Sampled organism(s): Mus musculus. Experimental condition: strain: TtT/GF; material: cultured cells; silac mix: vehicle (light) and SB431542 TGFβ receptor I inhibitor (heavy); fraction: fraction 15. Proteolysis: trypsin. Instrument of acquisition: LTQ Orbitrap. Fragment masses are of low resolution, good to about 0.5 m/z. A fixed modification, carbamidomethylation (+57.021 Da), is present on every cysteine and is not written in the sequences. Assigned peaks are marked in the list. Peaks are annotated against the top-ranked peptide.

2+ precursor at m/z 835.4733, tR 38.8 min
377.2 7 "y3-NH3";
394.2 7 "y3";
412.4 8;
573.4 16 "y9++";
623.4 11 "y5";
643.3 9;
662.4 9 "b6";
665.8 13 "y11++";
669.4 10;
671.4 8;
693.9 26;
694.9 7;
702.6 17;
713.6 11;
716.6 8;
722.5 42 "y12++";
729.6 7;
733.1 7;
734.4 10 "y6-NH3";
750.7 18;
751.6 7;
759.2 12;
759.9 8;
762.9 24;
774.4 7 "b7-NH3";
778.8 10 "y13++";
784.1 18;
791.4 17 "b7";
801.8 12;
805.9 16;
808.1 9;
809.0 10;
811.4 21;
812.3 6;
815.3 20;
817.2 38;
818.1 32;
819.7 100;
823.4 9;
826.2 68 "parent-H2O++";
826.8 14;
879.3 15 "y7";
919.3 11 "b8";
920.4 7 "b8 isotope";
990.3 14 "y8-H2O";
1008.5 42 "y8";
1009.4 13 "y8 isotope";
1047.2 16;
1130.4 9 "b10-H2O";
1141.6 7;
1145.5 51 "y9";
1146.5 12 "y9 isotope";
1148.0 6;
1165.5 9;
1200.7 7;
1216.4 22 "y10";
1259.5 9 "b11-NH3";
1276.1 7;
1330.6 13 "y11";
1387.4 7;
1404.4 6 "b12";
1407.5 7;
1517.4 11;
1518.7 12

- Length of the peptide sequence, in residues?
  14 residues in total.

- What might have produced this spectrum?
  LLINAHEQQTQQLK[Label:13C(6)] - 0.99

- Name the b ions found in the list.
  b6, b7, b8 and b12.

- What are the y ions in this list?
  y3, y5, y7, y8, y9, y10, y11, y12 and y13.

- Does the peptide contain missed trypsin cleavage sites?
  None present.

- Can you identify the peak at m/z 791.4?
  The signal at m/z 791.4 corresponds to b7, namely the first 7 residues (LLINAHE), charge 1+.